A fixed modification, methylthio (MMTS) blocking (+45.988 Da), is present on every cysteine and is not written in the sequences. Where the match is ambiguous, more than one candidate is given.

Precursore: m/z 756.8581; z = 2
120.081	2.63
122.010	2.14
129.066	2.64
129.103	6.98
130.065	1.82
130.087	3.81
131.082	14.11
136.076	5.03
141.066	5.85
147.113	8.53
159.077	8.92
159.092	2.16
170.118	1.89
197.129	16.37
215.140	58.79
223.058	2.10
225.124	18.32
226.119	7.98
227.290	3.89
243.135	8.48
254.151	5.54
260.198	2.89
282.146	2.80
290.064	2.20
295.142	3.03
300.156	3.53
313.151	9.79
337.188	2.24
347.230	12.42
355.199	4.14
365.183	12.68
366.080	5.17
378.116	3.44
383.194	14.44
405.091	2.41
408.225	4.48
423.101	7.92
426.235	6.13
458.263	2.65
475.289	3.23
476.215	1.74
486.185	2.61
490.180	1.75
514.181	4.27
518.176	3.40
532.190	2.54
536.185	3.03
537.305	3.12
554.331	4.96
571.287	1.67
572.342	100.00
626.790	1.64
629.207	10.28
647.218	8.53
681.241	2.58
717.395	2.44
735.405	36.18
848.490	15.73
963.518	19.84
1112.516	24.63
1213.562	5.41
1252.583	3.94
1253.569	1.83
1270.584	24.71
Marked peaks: 147.113 [y_1 +K], 260.198 [y_2 +L], 347.230 [y_3 +S], 475.289 [y_4 +Q], 572.342 [y_5 +P], 735.405 [y_6 +Y], 848.490 [y_7 +L], 963.518 [y_8 +D], 1112.516 [y_9 +C], 1213.562 [y_10 +T], 1270.584 [y_11 +G], 243.135 [b_2 +EL], 300.156 [b_3 +G], 129.103 [y_1-H2O], 130.087 [y_1-NH3], 458.263 [y_4-NH3], 554.331 [y_5-H2O], 717.395 [y_6-H2O], 1252.583 [y_11-H2O], 626.790 [y_11-H2O 2+], 225.124 [b_2-H2O], 282.146 [b_3-H2O], 383.194 [b_4-H2O], 532.190 [b_5-H2O], 647.218 [b_6-H2O], 215.140 [a_2], 131.082 [int. GT-CO], 141.066 [int. GT-H2O], 159.077 [int. GT], 226.119 [int. PQ], 295.142 [int. PQS-H2O], 313.151 [int. PQS], 366.080 [int. TCD], 378.116 [int. CDL], 423.101 [int. GTCD], 426.235 [int. PQSL], 476.215 [int. YPQS], 136.076 [imm(Y)]
Proposed peptides:
- ELGTCDLYPQSLK (confidence 0.99)
Theoretical neutral mass: 1511.7000 Da
Mass error: +1.1 ppm
Share of listed intensity explained: 82%
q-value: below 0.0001
Neutral mass: 1511.702 Da
Stretches of unproven order: E1-L2

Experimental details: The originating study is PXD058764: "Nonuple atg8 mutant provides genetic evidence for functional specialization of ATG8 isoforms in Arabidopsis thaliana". The sample is from Arabidopsis thaliana. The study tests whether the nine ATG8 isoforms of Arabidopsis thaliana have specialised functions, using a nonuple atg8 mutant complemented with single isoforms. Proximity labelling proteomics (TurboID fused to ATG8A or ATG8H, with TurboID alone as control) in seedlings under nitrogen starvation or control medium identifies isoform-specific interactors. Experimental condition: strain: Col-0; material: seedlings, 7-day-old; extract: streptavidin pull-down of biotinylated proteins, on-bead trypsin digest. Protein digestion was performed with trypsin. The mass spectrometer used was Orbitrap Exploris 480, with HCD as the fragmentation method.